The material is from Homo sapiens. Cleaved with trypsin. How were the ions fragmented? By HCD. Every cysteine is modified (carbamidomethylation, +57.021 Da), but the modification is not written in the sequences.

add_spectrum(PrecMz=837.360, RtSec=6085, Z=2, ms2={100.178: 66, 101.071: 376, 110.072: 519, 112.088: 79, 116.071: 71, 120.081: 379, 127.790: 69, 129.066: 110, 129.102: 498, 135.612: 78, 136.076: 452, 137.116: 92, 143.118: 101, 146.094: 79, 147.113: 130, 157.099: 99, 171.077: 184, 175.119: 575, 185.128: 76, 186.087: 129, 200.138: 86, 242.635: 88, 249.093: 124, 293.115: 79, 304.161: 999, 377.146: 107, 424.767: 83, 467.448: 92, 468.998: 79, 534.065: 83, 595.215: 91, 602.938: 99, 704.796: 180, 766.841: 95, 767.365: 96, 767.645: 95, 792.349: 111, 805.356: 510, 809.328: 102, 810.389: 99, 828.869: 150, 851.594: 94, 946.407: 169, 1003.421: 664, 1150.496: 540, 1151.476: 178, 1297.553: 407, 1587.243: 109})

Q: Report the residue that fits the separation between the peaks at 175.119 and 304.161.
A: Taking the difference yields 129.042, in agreement with glutamate (E), residue mass 129.043.

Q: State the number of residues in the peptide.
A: A total of 13 residues.

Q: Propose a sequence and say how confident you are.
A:
1. M[Oxidation]TQFFGHNFEDER [99%]

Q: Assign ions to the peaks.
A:
m/z 175.12: y1
m/z 304.16: y2
m/z 809.33: y6
m/z 946.41: y7
m/z 1003.42: y8
m/z 1150.50: y9
m/z 1297.55: y10
m/z 249.09: b2
m/z 377.15: b3
m/z 704.80: y11-NH3++
m/z 805.36: precursor-CH4SO++
m/z 101.07: Imm-Q
m/z 110.07: Imm-H
m/z 112.09: Imm-R-NH3
m/z 120.08: Imm-F

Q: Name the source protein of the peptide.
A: DmX-like protein 1 (DMXL1, Q9Y485), residues 1664 to 1676.

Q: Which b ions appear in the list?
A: b2 and b3.

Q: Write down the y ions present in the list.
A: y1, y2, y6, y7, y8, y9 and y10.

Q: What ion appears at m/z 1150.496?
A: The peak at m/z 1150.496 belongs to y9, i.e. the last 9 residues (FGHNFEDER), charge 1+.